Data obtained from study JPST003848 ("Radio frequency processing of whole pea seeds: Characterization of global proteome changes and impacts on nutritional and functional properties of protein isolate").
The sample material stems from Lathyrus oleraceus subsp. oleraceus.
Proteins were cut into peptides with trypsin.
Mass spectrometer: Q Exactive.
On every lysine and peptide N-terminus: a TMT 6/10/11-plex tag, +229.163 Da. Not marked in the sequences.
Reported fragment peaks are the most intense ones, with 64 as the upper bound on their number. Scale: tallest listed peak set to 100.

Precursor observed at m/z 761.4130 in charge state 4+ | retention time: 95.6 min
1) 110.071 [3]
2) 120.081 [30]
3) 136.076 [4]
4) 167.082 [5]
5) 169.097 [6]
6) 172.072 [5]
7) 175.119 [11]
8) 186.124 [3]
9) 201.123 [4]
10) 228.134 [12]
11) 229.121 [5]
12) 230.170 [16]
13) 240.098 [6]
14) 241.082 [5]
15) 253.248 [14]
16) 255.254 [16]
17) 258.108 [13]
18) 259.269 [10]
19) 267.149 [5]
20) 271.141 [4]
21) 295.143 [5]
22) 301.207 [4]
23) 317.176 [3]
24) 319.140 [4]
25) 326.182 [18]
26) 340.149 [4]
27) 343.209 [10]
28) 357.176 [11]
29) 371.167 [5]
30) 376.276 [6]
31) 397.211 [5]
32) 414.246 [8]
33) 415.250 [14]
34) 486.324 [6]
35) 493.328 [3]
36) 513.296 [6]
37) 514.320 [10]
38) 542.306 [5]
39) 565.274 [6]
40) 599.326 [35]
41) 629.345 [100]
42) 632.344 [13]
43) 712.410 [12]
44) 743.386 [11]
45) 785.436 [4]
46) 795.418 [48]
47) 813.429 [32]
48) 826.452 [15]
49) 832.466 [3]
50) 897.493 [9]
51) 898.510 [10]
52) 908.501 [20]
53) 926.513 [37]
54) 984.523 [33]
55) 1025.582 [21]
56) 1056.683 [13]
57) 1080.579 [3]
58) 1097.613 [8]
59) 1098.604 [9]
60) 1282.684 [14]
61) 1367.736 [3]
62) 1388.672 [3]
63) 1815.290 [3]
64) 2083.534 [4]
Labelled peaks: 175.119 = y1 +R, 343.209 = y3 +PA, 414.246 = y4 +A, 542.306 = y5 +Q, 599.326 = y6 +G, 712.410 = y7 +L, 826.452 = y8 +N, 897.493 = y9 +A, 984.523 = y10 +S, 1097.613 = y11 +L, 1367.736 = y14 +GNV, 301.207 = b1 +A, 415.250 = b2 +N, 514.320 = b3 +V, 629.345 = b4 +D, 813.429 = b6 +PS, 926.513 = b7 +L, 1025.582 = b8 +V, 1282.684 = b10 +QE, 326.182 = y3-NH3, 1080.579 = y11-NH3, 795.418 = b6-H2O, 908.501 = b7-H2O, 486.324 = a3, 785.436 = a6, 169.097 = int AP, 172.072 = int GN, 201.123 = int SL, 228.134 = int VQ, 240.098 = int QE-H2O, 258.108 = int QE, 267.149 = int FF-CO, 271.141 = int GNV, 295.143 = int FF, 319.140 = int FGN, 357.176 = int VQE, 120.081 = imm. F, 230.170 = tag ion
First choice: ANVDPSLVQEVFFGNVLSANLGQAPAR
Conf.: 0.99
Mods: only the fixed ones
Chemical formula: C133[13C]4H217N36[15N]O41
Share of listed intensity explained: 78%
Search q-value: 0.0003
Organism: Pisum sativum
Neutral mass: 3041.623 Da
Order taken from the database: P5-S6, Q9-E10, V11-F13, G14-V16, P25-A26